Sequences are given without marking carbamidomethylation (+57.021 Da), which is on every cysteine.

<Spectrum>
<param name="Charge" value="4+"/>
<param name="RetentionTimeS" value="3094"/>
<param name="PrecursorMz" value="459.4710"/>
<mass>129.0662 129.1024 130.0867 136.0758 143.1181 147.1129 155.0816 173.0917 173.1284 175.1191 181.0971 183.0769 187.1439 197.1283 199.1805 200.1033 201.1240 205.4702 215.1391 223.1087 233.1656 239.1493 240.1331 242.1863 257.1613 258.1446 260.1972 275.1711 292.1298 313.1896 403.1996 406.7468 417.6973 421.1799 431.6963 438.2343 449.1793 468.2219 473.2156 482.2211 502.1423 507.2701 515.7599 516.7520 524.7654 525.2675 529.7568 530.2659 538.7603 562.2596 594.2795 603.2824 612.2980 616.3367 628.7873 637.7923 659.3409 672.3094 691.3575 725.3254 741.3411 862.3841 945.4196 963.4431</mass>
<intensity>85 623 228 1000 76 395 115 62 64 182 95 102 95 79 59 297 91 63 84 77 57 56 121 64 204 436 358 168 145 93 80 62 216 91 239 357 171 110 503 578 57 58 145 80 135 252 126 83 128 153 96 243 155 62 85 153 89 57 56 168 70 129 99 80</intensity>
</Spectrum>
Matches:
- EAEHLYHTLESSYQK (90%)
Molecular formula: C81H119N21O28
Precursor mass error: +0.8 ppm
Intensity explained: 58%
Backbone bonds with an ion: 6 of 14
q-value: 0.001
Fragment matches: 129.1024 -> y1-18, 130.0867 -> y1-17, 136.0758 -> imm. Y, 147.1129 -> y1, 173.0917 -> a2, 183.0769 -> b2-18, 187.1439 -> TL-28 internal, 197.1283 -> TL-18 internal, 215.1391 -> TL internal, 257.1613 -> y2-18, 258.1446 -> y2-17, 275.1711 -> y2, 292.1298 -> YQ internal, 431.6963 -> b7-18(2+), 438.2343 -> y3, 449.1793 -> b4-18, 482.2211 -> b8-18(2+), 525.2675 -> y4, 538.7603 -> b9-18(2+), 562.2596 -> b5-18, 603.2824 -> b10-18(2+), 612.2980 -> y5, 725.3254 -> b6-18, 741.3411 -> y6, 862.3841 -> b7-18

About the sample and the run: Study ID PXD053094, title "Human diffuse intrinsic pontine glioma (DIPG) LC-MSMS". Sample source (organism): Homo sapiens. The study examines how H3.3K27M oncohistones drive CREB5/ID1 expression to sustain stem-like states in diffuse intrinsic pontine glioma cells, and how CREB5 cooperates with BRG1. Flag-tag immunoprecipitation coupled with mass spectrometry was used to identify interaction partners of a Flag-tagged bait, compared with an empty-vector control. Sample conditions: material: anti-Flag immunoprecipitate from whole-cell lysate; extract: Flag affinity pull-down, SDS-PAGE gel bands. The enzyme used for digestion was trypsin. Peptides were fragmented with HCD and the spectra were recorded on Q Exactive HF.